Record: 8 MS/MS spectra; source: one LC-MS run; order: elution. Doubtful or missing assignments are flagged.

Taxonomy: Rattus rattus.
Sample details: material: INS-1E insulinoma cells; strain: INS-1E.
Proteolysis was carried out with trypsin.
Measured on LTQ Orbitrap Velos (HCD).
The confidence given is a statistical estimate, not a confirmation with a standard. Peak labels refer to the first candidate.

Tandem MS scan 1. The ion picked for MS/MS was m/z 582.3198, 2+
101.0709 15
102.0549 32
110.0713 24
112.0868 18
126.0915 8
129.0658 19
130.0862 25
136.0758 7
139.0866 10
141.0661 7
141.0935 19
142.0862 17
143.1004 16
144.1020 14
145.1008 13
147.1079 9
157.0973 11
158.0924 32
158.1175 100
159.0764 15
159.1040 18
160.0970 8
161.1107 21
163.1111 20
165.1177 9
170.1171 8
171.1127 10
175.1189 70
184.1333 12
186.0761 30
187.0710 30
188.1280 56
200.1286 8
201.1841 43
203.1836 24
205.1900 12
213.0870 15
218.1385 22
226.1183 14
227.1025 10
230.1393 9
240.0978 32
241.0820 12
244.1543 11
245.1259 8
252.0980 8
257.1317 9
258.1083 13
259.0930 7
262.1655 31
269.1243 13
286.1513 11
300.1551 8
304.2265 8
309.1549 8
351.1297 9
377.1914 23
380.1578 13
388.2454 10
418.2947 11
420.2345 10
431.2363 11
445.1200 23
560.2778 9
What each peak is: 175.1189 y1 +R, 431.2363 y3 +QQ, 560.2778 y4 +E, 418.2947 b1 +[iTRAQ8plex]-L, 158.0924 y1-17, 286.1513 y2-17, 101.0709 immonium Q, 102.0549 immonium E, 112.0868 immonium R-17
Proposed sequence: [iTRAQ8plex]-LGEEQQR, 0.90
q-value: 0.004
Precursor neutral mass: 1162.625 Da
Residues whose order the peaks leave open: G2-E3

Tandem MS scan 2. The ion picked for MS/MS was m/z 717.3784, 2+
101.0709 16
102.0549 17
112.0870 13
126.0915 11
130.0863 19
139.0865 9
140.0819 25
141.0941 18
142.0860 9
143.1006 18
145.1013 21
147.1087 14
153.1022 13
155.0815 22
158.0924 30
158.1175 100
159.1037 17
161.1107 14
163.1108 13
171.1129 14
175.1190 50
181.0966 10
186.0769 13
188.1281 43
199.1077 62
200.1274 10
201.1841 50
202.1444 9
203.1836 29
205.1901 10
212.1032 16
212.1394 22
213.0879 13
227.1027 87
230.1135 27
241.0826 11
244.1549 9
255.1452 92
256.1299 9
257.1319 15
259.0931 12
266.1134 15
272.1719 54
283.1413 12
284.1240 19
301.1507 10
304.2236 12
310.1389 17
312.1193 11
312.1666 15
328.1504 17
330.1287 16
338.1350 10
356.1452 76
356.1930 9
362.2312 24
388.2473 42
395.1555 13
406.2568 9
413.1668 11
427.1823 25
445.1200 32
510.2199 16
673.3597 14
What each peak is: 175.1190 y1 +R, 272.1719 y2 +P, 673.3597 y6, 406.2568 b1 +[iTRAQ8plex]-T, 158.0924 y1-17, 255.1452 y2-17, 356.1930 y3-17, 101.0709 immonium Q, 102.0549 immonium E, 112.0870 immonium R-17
Proposed sequence: [iTRAQ8plex]-TPEEATQTPR, 0.90
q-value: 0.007
Protein match: Erythrocyte membrane protein band 4.1-like 2 (Epb41l2, A0ABK0LQ45)
Residues: 676-685
Precursor neutral mass: 1432.742 Da
Residues whose order the peaks leave open: P2-E4, A5-T8

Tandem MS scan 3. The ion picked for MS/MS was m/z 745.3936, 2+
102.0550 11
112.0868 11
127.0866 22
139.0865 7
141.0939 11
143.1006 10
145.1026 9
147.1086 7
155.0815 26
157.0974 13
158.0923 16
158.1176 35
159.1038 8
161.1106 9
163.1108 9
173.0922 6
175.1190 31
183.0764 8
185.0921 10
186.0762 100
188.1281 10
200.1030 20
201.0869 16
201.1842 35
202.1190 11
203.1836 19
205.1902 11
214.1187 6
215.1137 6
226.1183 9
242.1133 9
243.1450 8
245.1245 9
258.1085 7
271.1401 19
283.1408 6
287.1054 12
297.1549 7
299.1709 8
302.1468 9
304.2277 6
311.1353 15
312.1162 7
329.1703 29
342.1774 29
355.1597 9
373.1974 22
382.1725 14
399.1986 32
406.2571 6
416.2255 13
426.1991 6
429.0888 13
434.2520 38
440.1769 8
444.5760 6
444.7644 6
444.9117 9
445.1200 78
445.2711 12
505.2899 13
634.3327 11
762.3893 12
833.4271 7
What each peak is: 175.1190 y1 +R, 416.2255 y4 +GPS, 434.2520 b1 +[iTRAQ8plex]-E, 505.2899 b2 +A, 634.3327 b3 +E, 762.3893 b5 +AG, 833.4271 b6 +A, 158.0923 y1-17, 245.1245 y2-17, 342.1774 y3-17, 399.1986 y4-17, 406.2571 a1, 200.1030 AGA internal, 214.1187 AAA internal, 242.1133 GPS internal, 258.1085 EAG internal, 271.1401 AGAA internal, 299.1709 AAVG internal, 102.0550 immonium E, 112.0868 immonium R-17
Proposed sequence: [iTRAQ8plex]-EAEAGAAAVGPSR, 0.90
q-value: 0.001
Protein match: Vacuolar protein sorting-associated protein 18 homolog (Vps18, F7F0E9)
Residues: 917-929
Precursor neutral mass: 1488.773 Da
Residues whose order the peaks leave open: A4-G5, A7-V9, G10-S12

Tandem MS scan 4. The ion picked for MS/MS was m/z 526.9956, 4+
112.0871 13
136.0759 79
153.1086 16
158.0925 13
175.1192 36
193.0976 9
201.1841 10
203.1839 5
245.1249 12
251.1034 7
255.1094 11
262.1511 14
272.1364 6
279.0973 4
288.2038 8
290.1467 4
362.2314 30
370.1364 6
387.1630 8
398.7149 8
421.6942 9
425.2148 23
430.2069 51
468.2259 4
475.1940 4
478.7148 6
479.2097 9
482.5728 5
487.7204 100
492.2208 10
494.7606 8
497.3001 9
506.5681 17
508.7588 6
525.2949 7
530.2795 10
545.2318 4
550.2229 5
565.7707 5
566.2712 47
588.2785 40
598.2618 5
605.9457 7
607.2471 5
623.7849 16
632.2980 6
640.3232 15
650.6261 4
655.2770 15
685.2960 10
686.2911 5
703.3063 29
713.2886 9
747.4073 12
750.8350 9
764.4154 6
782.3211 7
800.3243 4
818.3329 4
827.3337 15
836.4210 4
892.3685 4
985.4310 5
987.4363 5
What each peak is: 175.1192 y1 +R, 262.1511 y2 +S, 425.2148 y3 +Y, 588.2785 y4 +Y, 703.3063 y5 +D, 430.2069 y6(2+) +R, 487.7204 y7(2+) +D, 545.2318 y8(2+) +D, 655.2770 y10(2+) +GY, 362.2314 b1 +[iTRAQ8plex]-G, 525.2949 b2 +Y, 640.3232 b3 +D, 398.7149 b4(2+) +R, 508.7588 b6(2+) +GY, 566.2712 b7(2+) +D, 623.7849 b8(2+) +D, 468.2259 b9(3+) +R, 506.5681 b10(3+) +D, 158.0925 y1-17, 245.1249 y2-17, 685.2960 y5-18, 421.6942 y6-17(2+), 478.7148 y7-18(2+), 479.2097 y7-17(2+), 782.3211 y12-17(2+), 836.4210 b5-17, 750.8350 b10-17(2+), 497.3001 a2, 251.1034 YS internal, 272.1364 DR internal, 279.0973 YD internal, 387.1630 DDR internal, 492.2208 YDRG internal, 550.2229 YDDR internal, 598.2618 RDYY internal, 112.0871 immonium R-17, 136.0759 immonium Y, 686.2911 y5-18 13C
Proposed sequence: [iTRAQ8plex]-GYDRGYDDRDYYSR, 0.99
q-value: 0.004
Protein match: Transformer-2 protein homolog beta (Tra2b, P62997)
Residues: 225-238
Precursor neutral mass: 2103.953 Da
Residues whose order the peaks leave open: G5-Y6

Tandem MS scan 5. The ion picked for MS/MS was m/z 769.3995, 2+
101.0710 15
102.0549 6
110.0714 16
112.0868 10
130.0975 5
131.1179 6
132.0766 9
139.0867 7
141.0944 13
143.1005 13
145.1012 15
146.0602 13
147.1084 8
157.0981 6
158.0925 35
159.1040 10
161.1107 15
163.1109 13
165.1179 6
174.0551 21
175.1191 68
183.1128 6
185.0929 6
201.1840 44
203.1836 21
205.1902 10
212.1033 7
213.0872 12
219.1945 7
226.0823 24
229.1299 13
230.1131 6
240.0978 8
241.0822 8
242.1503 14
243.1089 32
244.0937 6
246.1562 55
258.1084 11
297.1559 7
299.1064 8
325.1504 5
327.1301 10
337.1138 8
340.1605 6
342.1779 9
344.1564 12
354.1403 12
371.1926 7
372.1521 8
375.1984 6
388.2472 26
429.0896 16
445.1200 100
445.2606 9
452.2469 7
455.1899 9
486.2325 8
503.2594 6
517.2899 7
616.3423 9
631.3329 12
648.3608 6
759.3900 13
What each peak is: 175.1191 y1 +R, 246.1562 y2 +A, 375.1984 y3 +E, 503.2594 y4 +Q, 616.3423 y5 +L, 452.2469 b1 +[iTRAQ8plex]-M[Oxidation], 158.0925 y1-17, 229.1299 y2-17, 486.2325 y4-17, 517.2899 b2-64, 631.3329 b3-64, 759.3900 b4-64, 342.1779 NQV internal, 354.1403 ENQ-18 internal, 371.1926 LQE internal, 372.1521 ENQ internal, 101.0710 immonium Q, 102.0549 immonium E, 112.0868 immonium R-17
Proposed sequence: [iTRAQ8plex]-M[Oxidation]ENQVLQEAR, 0.99
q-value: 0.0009
Protein match: Brefeldin A-inhibited guanine nucleotide-exchange protein 2 (Arfgef2, Q7TSU1)
Residues: 197-206
Precursor neutral mass: 1536.784 Da
Residues whose order the peaks leave open: E2-V5

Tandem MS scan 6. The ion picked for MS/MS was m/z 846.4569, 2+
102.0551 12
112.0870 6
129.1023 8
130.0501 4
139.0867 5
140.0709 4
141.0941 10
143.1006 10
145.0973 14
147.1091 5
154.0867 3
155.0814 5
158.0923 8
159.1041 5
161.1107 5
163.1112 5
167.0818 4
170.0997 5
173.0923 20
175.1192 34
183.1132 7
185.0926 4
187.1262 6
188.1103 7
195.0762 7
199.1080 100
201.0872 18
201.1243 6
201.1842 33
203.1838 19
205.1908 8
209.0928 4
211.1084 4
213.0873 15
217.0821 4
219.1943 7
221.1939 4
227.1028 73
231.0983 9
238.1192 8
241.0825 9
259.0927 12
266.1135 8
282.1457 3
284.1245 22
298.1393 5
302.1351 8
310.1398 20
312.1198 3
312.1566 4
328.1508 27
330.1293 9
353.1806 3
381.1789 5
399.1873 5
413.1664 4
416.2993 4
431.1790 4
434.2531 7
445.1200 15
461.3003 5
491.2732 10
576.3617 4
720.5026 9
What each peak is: none
Proposed sequence: not identified
Precursor neutral mass: 1690.899 Da

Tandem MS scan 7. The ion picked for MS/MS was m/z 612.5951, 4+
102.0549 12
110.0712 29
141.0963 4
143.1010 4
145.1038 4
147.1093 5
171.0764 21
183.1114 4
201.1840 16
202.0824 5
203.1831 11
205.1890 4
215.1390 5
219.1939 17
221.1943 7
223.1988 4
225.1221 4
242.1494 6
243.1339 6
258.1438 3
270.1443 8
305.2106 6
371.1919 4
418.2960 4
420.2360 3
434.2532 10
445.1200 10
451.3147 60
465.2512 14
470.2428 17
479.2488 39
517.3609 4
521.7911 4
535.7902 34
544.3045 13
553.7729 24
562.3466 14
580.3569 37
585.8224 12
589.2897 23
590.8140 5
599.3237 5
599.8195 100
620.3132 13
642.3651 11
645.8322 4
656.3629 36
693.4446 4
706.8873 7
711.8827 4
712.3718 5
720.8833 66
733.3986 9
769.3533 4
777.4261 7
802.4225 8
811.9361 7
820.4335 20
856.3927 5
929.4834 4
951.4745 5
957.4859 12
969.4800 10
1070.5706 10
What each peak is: 451.3147 y1 +K[iTRAQ8plex], 580.3569 y2 +E, 693.4446 y3 +L, 434.2532 b1 +[iTRAQ8plex]-E, 620.3132 b3 +GE, 733.3986 b4 +I, 820.4335 b5 +S, 957.4859 b6 +H, 479.2488 b6(2+), 1070.5706 b7 +L, 535.7902 b7(2+), 599.8195 b8(2+) +Q, 656.3629 b9(2+) +L, 720.8833 b10(2+) +E, 777.4261 b11(2+) +I, 562.3466 y2-18, 802.4225 b5-18, 470.2428 b6-18(2+), 590.8140 b8-18(2+), 711.8827 b10-18(2+), 712.3718 b10-17(2+), 811.9361 b12-18(2+), 929.4834 a6, 202.0824 SN internal, 215.1390 EI-28 internal, 225.1221 EI-18 internal, 242.1494 LQ internal, 243.1339 EI internal, 371.1919 QLE internal, 102.0549 immonium E, 110.0712 immonium H, 305.2106 tag ion
Proposed sequence: [iTRAQ8plex]-EGEISHLQLEISNLEK[iTRAQ8plex], 0.99
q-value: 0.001
Protein match: TATA element modulatory factor 1 (Tmf1, A0A0G2JZ48)
Residues: 994-1009
Precursor neutral mass: 2446.351 Da
Residues whose order the peaks leave open: G2-E3, S12-N13

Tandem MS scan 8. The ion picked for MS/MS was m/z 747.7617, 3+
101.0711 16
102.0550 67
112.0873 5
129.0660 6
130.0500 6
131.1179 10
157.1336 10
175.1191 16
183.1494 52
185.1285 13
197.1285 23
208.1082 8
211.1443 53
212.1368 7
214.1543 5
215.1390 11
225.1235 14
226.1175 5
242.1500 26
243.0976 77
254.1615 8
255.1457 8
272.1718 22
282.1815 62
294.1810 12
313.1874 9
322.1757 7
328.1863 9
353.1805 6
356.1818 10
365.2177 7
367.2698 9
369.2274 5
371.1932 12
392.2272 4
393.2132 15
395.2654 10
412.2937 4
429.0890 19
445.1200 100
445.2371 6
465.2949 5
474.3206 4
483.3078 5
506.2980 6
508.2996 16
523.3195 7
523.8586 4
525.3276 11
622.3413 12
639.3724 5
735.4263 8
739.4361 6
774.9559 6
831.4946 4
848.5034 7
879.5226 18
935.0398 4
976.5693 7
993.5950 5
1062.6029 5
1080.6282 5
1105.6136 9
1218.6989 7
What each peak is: 175.1191 y1 +R, 272.1718 y2 +P, 525.3276 y4 +PR, 639.3724 y5 +N, 993.5950 y8 +QLL, 879.5226 y15(2+), 243.0976 b2 +[Acetyl]-AE, 356.1818 b3 +L, 254.1615 y2-18, 255.1457 y2-17, 508.2996 y4-17, 622.3413 y5-17, 735.4263 y6-17, 848.5034 y7-17, 976.5693 y8-17, 1105.6136 y9-17, 1218.6989 y10-17, 935.0398 y16-17(2+), 328.1863 a3, 282.1815 PLA internal, 313.1874 ALQ internal, 353.1805 ELQ-18 internal, 371.1932 ELQ internal, 395.2654 PLAL internal, 523.3195 PLALQ internal, 101.0711 immonium Q, 102.0550 immonium E, 112.0873 immonium R-17
Proposed sequence: [Acetyl]-AELQPLALQLEQLLNPRPR, 0.90
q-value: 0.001
Protein match: Protein AATF (Aatf, Q9QYW0)
Residues: 2-20
Precursor neutral mass: 2240.263 Da
Residues whose order the peaks leave open: A1-E2, P5-E11, Q12-L14, P16-R17